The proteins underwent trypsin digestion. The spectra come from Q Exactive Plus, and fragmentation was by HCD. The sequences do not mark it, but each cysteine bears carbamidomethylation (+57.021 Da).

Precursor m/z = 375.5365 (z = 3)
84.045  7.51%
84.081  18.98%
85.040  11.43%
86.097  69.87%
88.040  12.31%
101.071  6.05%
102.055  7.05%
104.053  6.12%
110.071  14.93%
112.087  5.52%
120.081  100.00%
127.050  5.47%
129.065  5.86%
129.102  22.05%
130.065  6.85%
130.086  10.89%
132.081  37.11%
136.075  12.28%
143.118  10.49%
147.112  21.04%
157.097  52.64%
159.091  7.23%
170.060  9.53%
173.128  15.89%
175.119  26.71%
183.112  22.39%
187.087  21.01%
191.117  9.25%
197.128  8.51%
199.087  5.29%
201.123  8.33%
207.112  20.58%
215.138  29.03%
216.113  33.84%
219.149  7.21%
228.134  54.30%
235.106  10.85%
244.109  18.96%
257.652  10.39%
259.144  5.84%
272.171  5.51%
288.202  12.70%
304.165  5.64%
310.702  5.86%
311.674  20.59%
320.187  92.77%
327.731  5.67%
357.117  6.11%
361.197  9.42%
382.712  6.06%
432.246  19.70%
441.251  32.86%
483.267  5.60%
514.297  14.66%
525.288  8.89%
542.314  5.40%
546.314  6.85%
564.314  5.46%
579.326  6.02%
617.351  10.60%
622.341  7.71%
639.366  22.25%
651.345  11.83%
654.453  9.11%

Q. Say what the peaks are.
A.
- y6^2+, 320.187
- immonium L/I, 86.097
- a2, 216.113
- y8^2+, 441.251
- y1, 175.119
- y6, 639.366
- y6-17^2+, 311.674
- y8-18^2+, 432.246
- b2, 244.109
- y5-17, 525.288
- y6-17, 622.341
- immonium E-18, 84.045
- immonium W, 159.091
- immonium E, 102.055
- immonium R-17, 112.087
- y2, 272.171
- y5, 542.314

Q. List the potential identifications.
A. GWELPGGRPR - 0.98

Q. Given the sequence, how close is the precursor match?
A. The mass error is -0.9 ppm, as the calculated m/z is 375.5368.

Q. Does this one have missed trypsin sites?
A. No, none.